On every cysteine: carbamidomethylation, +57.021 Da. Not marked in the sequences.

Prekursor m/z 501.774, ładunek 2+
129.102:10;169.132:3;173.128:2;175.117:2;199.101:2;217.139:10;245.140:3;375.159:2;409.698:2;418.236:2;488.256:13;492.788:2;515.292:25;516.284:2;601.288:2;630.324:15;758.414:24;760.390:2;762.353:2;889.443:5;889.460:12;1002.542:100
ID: IMKDPATAR (prob. 99%)
Mods: none
Elemental formula: C42H75N13O13S
Monoisotopic mass: 1001.5328 Da
Explained intensity: 85%
Bonds covered: 6 of 8
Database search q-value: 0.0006
Neutral mass: 1001.533 Da
Fragment ions:
y1 175.117
y4 418.236
y5 515.292
y6 630.324
y7 758.414
y8 889.460
b4 488.256
a2 217.139
prec 1002.542

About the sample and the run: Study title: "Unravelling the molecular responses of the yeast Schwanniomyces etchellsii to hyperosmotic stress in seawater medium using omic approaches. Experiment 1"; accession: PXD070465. Enzyme used for proteolysis: trypsin. For these measurements the instrument was TripleTOF 6600+.